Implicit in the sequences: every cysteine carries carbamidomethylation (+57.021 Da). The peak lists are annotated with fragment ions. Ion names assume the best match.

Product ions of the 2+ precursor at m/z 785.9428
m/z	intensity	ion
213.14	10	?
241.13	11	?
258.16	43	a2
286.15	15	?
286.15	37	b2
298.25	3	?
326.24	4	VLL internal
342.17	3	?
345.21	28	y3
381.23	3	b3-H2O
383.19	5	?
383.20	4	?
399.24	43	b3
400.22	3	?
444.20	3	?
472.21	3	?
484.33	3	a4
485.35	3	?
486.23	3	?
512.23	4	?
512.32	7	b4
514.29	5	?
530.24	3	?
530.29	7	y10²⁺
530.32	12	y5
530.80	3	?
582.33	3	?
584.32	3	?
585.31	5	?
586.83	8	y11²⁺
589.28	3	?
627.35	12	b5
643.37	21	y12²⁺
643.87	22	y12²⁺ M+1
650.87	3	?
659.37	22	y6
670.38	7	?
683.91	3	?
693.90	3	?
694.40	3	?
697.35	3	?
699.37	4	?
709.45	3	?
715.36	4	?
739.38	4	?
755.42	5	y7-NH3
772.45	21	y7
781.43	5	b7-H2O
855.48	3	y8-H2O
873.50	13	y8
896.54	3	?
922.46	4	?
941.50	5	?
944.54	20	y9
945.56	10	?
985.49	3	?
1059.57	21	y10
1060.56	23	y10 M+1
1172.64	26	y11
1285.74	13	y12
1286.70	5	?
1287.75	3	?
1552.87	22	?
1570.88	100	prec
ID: WVLLDATLEGKPTK
Reliability: 0.99
Modifications: none
Formula: C73H119N17O21
Calculated mass: 1569.8766 Da
Share of listed intensity explained: 73%
Backbone bonds with an ion: 9 of 13
Observed mass: 1569.871 Da

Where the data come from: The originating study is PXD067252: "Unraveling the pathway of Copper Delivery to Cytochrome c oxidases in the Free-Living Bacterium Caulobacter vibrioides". The sample analysed here came from Caulobacter vibrioides NA1000. Experimental condition: strain: NA1000; material: whole cells. Cleaved with trypsin. Run on timsTOF Pro.